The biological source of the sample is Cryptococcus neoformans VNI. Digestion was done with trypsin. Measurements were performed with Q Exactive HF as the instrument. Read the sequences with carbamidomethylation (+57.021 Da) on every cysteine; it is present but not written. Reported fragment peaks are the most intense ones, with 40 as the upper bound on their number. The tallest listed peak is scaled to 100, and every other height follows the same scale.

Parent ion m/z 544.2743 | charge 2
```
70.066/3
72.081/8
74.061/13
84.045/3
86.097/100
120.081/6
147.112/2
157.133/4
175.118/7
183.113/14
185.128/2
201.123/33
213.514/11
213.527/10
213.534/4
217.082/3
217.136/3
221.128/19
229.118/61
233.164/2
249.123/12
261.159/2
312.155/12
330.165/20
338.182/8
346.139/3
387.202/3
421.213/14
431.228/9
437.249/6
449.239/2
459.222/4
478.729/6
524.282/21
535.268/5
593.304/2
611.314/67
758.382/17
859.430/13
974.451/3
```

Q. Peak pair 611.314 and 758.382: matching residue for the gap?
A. Subtraction gives 147.068, which matches the residue mass of phenylalanine (F) (147.068).

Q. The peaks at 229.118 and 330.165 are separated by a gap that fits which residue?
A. Spacing 101.047 -> threonine (T), residue mass 101.048.

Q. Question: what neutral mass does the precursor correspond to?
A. Take the m/z, subtract 1.00728, multiply what remains by 2, and you get 1086.534 Da.

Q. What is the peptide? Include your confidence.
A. LDTFSSVYR, probability 99%

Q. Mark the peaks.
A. immonium V (72.081); immonium T (74.061); immonium L/I (86.097); immonium F (120.081); y1 (175.118); a2 (201.123); internal-DT (217.082); internal-TF-28 (221.128); b2 (229.118); internal-TF (249.123); b3-18 (312.155); b3 (330.165); y2 (338.182); y7-18(2+) (421.213); y3 (437.249); b4-18 (459.222); y8-18(2+) (478.729); y4 (524.282); precursor-18(2+) (535.268); y5-18 (593.304); y5 (611.314); y6 (758.382); y7 (859.430); y8 (974.451)

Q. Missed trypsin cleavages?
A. Missed sites: 0.